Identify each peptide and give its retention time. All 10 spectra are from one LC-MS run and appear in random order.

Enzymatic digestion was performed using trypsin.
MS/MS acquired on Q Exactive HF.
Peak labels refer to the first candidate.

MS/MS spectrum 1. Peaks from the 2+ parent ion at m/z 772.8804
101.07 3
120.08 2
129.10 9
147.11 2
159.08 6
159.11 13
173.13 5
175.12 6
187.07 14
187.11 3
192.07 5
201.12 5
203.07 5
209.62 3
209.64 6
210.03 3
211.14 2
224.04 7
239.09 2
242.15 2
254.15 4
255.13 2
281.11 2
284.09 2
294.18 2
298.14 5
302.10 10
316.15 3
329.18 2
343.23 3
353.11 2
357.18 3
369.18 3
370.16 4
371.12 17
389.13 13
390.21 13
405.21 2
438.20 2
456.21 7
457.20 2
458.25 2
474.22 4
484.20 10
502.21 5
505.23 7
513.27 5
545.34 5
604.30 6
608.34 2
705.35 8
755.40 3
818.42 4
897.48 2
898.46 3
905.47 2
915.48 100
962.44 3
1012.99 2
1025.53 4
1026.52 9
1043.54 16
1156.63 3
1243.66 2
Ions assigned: 175.12 y1 | 390.21 y3 | 505.23 y4 | 604.30 y5 | 705.35 y6 | 915.48 y8 | 458.25 y8^2 | 1043.54 y9 | 1156.63 y10 | 1243.66 y11 | 187.07 b2 | 302.10 b3 | 389.13 b4 | 502.21 b5 | 897.48 y8-H2O | 898.46 y8-NH3 | 1025.53 y9-H2O | 1026.52 y9-NH3 | 513.27 y9-H2O^2 | 284.09 b3-H2O | 371.12 b4-H2O | 484.20 b5-H2O | 159.08 a2 | 474.22 a5 | 173.13 int SL-CO | 201.12 int SL | 203.07 int DS | 211.14 int PL | 242.15 int LQ | 298.14 int DSL-H2O | 316.15 int DSL | 329.18 int SLQ | 101.07 imm Q
What it could be:
1. DADSLQPLTVDSQR (0.99)
RT: 35.5 min

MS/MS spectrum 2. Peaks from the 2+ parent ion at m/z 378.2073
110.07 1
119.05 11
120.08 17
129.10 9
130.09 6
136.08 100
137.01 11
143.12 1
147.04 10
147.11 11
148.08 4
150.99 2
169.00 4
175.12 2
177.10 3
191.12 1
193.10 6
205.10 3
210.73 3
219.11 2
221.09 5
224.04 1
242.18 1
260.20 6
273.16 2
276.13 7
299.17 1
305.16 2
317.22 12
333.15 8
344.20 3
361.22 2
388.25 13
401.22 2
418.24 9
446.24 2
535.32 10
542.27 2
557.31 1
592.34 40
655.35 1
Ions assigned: 147.11 y1 | 260.20 y2 | 317.22 y3 | 388.25 y4 | 535.32 y5 | 592.34 y6 | 221.09 b2 | 129.10 y1-H2O | 130.09 y1-NH3 | 242.18 y2-H2O | 193.10 a2 | 177.10 int GF-CO | 191.12 int FA-CO | 205.10 int GF | 219.11 int FA | 276.13 int GFA | 333.15 int GFAG | 120.08 imm F | 136.08 imm Y
What it could be:
1. YGFAGLK (0.99)
RT: 33.7 min

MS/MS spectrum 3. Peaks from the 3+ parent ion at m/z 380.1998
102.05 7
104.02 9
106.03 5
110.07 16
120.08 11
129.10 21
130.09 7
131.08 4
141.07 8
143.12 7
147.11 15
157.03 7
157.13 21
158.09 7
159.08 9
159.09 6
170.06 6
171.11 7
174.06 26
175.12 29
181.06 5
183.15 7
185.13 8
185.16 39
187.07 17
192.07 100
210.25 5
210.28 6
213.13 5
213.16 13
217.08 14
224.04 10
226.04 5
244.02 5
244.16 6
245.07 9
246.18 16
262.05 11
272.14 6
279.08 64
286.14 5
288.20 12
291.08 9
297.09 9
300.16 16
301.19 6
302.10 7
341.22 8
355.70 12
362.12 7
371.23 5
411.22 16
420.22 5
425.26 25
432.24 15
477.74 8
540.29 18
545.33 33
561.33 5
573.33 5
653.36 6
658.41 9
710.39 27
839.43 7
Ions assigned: 175.12 y1 | 288.20 y2 | 425.26 y3 | 213.13 y3^2 | 540.29 y4 | 710.39 y6 | 355.70 y6^2 | 839.43 y7 | 420.22 y7^2 | 477.74 y8^2 | 185.13 b2 | 300.16 b3 | 158.09 y1-NH3 | 411.22 y7-H2O^2 | 157.13 a2 | 286.14 int GLD | 302.10 int DEG | 102.05 imm E | 110.07 imm H
What it could be:
1. LADEGLDHLR (0.99)
RT: 27.6 min

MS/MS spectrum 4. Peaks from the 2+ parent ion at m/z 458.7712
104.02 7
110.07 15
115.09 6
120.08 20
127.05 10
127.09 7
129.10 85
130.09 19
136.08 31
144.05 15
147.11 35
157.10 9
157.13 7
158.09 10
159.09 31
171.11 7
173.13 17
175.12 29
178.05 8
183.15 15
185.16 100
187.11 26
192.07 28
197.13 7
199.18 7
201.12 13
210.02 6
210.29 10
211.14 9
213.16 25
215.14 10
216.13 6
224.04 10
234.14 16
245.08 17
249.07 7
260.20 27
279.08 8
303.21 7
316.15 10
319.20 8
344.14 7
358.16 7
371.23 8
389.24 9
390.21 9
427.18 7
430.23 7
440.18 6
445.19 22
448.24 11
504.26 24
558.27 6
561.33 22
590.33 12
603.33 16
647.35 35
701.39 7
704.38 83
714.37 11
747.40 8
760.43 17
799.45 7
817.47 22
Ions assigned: 147.11 y1 | 260.20 y2 | 389.24 y3 | 504.26 y4 | 603.33 y5 | 704.38 y6 | 817.47 y7 | 213.16 b2 | 129.10 y1-H2O | 130.09 y1-NH3 | 371.23 y3-H2O | 799.45 y7-H2O | 185.16 a2 | 316.15 int TVD | 344.14 int VDE | 358.16 int DEL | 445.19 int TVDE
What it could be:
1. VLTVDELK (0.99)
RT: 33.1 min

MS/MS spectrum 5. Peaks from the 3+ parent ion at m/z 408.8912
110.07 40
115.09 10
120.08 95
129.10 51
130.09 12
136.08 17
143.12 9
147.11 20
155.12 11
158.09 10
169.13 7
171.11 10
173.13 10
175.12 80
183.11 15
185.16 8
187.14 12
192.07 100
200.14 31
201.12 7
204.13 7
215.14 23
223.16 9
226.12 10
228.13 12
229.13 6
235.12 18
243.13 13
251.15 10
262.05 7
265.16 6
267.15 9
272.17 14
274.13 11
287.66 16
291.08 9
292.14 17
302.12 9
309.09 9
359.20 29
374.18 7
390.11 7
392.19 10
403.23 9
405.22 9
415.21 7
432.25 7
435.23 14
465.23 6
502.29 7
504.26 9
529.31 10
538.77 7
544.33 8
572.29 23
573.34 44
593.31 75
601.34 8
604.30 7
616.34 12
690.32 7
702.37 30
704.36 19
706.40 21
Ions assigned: 175.12 y1 | 359.20 y3 | 593.31 y5 | 706.40 y6 | 228.13 b2 | 158.09 y1-NH3 | 200.14 a2 | 292.14 int GPH | 405.22 int LGPH | 110.07 imm H
What it could be:
1. NLGPHLPHPSR (0.99)
RT: 21.6 min

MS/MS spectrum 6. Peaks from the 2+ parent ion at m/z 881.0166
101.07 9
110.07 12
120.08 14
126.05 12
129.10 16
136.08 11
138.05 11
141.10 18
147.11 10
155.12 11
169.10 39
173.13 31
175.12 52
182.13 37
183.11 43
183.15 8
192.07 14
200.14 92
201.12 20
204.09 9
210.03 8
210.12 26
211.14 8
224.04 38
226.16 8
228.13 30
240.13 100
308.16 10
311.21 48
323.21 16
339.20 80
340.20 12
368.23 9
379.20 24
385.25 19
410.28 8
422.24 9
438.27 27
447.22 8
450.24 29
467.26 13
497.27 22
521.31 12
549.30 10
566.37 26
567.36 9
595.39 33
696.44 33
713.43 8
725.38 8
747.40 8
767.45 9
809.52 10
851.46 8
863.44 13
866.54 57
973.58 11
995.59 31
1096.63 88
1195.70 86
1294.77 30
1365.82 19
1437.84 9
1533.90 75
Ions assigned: 175.12 y1 | 385.25 y3 | 595.39 y5 | 696.44 y6 | 809.52 y7 | 866.54 y8 | 995.59 y9 | 1096.63 y10 | 1195.70 y11 | 1294.77 y12 | 1533.90 y15 | 767.45 y15^2 | 228.13 b2 | 467.26 b5 | 368.23 y3-NH3 | 210.12 b2-H2O | 308.16 b3-NH3 | 379.20 b4-NH3 | 450.24 b5-NH3 | 549.30 b6-NH3 | 101.07 a1 | 200.14 a2 | 141.10 int PA-CO | 169.10 int PA | 173.13 int VT-CO | 183.11 int VT-H2O | 183.15 int PL-CO | 201.12 int VT | 211.14 int PL | 240.13 int PAA | 339.20 int VPAA | 438.27 int PAAVV
What it could be:
1. QVPAAVVTEGITPLPIR (0.99)
RT: 47.4 min

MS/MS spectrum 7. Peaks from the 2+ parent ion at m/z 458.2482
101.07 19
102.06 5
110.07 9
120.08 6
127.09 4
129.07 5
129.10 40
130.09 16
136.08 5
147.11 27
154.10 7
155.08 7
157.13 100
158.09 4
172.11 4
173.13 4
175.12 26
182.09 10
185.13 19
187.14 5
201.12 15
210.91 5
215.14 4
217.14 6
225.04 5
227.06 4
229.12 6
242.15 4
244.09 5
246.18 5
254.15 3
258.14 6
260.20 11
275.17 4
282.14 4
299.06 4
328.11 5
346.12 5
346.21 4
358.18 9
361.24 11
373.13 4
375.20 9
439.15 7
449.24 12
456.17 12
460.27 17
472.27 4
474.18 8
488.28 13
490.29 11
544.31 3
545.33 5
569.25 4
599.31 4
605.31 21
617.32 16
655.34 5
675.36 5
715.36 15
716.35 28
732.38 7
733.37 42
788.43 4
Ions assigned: 175.12 y1 | 375.20 y3 | 488.28 y4 | 617.32 y5 | 158.09 y1-NH3 | 599.31 y5-H2O | 182.09 b2-H2O | 282.14 b3-NH3 | 101.07 a1 | 172.11 a2 | 449.24 prec-H2O^2 | 102.06 imm E
What it could be:
1. QAVELAER (0.95)
RT: 22.4 min

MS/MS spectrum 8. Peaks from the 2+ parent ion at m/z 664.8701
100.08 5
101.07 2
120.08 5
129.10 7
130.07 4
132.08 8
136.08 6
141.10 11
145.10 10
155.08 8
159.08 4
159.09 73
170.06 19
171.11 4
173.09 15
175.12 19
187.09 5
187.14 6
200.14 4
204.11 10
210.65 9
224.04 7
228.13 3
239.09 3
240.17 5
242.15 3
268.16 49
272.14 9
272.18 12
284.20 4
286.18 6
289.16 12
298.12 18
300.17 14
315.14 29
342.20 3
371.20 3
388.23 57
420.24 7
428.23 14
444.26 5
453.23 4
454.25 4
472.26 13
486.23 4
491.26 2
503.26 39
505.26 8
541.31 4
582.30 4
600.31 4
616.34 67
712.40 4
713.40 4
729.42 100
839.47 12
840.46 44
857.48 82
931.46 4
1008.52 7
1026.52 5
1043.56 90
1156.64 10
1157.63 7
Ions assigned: 175.12 y1 | 289.16 y2 | 388.23 y3 | 503.26 y4 | 616.34 y5 | 729.42 y6 | 857.48 y7 | 1043.56 y8 | 1156.64 y9 | 173.09 b2 | 286.18 b3 | 472.26 b4 | 600.31 b5 | 713.40 b6 | 272.14 y2-NH3 | 371.20 y3-NH3 | 486.23 y4-NH3 | 712.40 y6-NH3 | 839.47 y7-H2O | 840.46 y7-NH3 | 420.24 y7-H2O^2 | 155.08 b2-H2O | 268.16 b3-H2O | 454.25 b4-H2O | 582.30 b5-H2O | 145.10 a2 | 444.26 a4 | 242.15 int QL | 272.18 int IW-CO | 300.17 int IW | 315.14 int WQ | 342.20 int LLD | 428.23 int IWQ | 541.31 int IWQL | 101.07 imm Q | 159.09 imm W
What it could be:
1. ATIWQLLDVNR (0.99)
RT: 57.5 min

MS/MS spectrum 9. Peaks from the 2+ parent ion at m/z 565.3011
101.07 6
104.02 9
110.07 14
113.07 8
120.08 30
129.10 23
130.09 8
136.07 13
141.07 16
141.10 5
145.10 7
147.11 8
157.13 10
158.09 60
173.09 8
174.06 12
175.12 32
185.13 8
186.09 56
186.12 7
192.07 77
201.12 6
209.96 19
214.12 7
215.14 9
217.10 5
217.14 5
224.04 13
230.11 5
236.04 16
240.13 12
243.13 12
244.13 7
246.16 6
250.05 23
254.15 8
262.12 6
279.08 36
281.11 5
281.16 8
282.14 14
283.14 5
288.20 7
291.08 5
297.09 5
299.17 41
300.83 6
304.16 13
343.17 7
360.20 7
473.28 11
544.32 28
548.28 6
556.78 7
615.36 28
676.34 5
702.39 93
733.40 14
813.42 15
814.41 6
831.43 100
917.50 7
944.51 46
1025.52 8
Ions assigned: 175.12 y1 | 246.16 y2 | 360.20 y3 | 473.28 y4 | 544.32 y5 | 615.36 y6 | 702.39 y7 | 831.43 y8 | 944.51 y9 | 186.09 b2 | 299.17 b3 | 343.17 y3-NH3 | 813.42 y8-H2O | 281.16 b3-H2O | 282.14 b3-NH3 | 158.09 a2 | 157.13 int AL-CO | 185.13 int AL | 215.14 int LE-CO | 230.11 int SAA | 243.13 int LE
What it could be:
1. NALESAALNAR (0.99)
RT: 30.7 min

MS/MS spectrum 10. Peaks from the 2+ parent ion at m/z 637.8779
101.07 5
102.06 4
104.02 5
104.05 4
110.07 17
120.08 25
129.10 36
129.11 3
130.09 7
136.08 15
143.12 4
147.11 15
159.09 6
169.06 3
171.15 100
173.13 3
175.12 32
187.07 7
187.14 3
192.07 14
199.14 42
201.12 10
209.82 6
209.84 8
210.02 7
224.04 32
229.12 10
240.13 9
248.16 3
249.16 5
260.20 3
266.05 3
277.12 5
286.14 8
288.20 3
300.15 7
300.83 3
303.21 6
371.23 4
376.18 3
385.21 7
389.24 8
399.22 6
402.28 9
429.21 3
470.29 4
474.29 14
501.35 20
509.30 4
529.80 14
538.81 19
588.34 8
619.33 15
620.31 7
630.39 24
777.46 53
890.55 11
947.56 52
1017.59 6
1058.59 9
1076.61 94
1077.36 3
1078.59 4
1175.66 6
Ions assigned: 175.12 y1 | 303.21 y2 | 402.28 y3 | 501.35 y4 | 630.39 y5 | 777.46 y6 | 389.24 y6^2 | 890.55 y7 | 947.56 y8 | 474.29 y8^2 | 1076.61 y9 | 538.81 y9^2 | 1175.66 y10 | 588.34 y10^2 | 199.14 b2 | 385.21 b4 | 1058.59 y9-H2O | 529.80 y9-H2O^2 | 171.15 a2 | 169.06 int EG-H2O | 187.07 int EG | 201.12 int VE-CO | 229.12 int VE | 277.12 int FE | 286.14 int VEG | 300.15 int EGL | 376.18 int FEV | 399.22 int VEGL | 102.06 imm E | 120.08 imm F | 129.11 imm R
What it could be:
1. VVEGLFEVVKR (0.99)
RT: 38.7 min